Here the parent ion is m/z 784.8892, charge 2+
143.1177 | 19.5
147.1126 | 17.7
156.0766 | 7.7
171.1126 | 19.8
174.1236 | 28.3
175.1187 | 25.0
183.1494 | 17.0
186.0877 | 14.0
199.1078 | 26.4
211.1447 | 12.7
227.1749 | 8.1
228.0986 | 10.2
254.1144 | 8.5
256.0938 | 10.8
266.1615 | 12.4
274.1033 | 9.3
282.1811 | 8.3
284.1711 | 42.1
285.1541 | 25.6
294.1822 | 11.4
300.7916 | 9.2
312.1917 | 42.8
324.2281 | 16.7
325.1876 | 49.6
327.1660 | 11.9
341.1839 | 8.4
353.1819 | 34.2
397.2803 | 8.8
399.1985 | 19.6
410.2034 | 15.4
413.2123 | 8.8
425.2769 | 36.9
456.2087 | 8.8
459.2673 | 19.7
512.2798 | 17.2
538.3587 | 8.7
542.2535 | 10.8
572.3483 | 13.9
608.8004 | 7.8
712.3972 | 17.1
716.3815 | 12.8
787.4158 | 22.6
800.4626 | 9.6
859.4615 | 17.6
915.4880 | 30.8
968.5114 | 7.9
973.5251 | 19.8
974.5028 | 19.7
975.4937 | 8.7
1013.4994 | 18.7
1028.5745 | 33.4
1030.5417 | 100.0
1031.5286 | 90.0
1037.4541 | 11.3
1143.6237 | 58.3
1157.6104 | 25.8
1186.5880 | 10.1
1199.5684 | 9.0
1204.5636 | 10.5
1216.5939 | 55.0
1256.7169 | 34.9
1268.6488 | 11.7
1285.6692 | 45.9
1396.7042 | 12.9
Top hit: [Gln->pyro-Glu]-QAAVGQGDFSLLDHK
How sure: confident, 99%
Modified residues: cyclisation to pyroglutamate on the N-terminus
Precursor error: +0.5 ppm
Share of listed intensity explained: 27%
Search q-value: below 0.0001
Taxon: Rattus norvegicus
Precursor neutral mass: 1567.764 Da
Peaks accounted for: 147.1126 = y1 | 254.1144 = b3 | 266.1615 = y2-H2O | 284.1711 = y2 | 285.1541 = int. VGQ | 325.1876 = a4 | 353.1819 = b4 | 399.1985 = y3 | 410.2034 = b5 | 512.2798 = y4 | 608.8004 = y11++ | 712.3972 = y6 | 859.4615 = y7 | 1013.4994 = y9-H2O | 1199.5684 = y11-NH3 | 1216.5939 = y11
Another precursor seems to contribute: TPILLGSVAHQIYR (2+, m/z 784.45): 175.1187 = y1 | 199.1078 = b2 | 312.1917 = b3 | 425.2769 = b4 | 538.3587 = b5 | 716.3815 = y5 | 787.4158 = y6 | 973.5251 = y8 | 1030.5417 = y9 | 1143.6237 = y10 | 1256.7169 = y11

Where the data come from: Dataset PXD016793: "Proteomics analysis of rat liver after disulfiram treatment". The sample comes from Rattus norvegicus. The sample: strain: Sprague-Dawley; material: liver; treatment: none (standard diet alone); dose: 0 mg/kg body weight; medium: standard diet; time: 12 weeks. Proteolytic enzyme: trypsin. Instrument: Q Exactive, HCD.